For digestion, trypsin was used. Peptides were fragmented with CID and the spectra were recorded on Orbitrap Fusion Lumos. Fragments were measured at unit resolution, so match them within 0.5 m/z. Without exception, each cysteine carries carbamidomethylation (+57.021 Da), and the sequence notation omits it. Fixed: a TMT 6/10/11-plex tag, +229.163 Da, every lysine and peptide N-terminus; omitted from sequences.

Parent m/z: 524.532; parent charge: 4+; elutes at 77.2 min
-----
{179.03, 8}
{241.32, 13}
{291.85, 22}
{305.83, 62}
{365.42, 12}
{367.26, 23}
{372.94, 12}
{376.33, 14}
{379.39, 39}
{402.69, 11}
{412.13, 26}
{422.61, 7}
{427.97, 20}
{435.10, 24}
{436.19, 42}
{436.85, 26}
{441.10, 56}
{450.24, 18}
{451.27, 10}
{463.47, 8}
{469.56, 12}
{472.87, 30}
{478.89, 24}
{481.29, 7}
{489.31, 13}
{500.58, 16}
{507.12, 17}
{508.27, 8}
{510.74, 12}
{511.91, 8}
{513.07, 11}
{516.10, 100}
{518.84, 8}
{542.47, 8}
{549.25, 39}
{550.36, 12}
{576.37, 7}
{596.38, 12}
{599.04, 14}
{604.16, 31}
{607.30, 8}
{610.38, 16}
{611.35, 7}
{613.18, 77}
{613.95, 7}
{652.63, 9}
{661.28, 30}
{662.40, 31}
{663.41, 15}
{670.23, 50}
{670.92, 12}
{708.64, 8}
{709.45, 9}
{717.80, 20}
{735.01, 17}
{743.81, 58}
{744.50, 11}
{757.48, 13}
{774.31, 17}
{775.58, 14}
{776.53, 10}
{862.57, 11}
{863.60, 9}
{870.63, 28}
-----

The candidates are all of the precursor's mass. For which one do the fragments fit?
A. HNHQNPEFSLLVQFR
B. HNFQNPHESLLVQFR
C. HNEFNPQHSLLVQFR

C, i.e. HNEFNPQHSLLVQFR. b and y ions matched in the spectrum: 15 for A, 19 for B and 25 for C.

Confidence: very strong
Identified fragments: 613.18 y_10++, 305.83 b_3++, 743.81 y_12++, 441.10 b_9+++, 670.23 y_11++, 436.19 b_5++, 379.39 b_4++, 549.25 y_4, 662.40 y_5, 367.26 b_1, 450.24 y_3, 500.58 y_8++, 610.38 b_3, 663.41 y_5 iso1, 775.58 y_6, 241.32 b_2++, 757.48 b_4 or y_6-H2O, 550.36 y_4 iso1, 862.57 y_7, 422.61 y_7-H2O++, 481.29 b_2, 611.35 b_3 iso1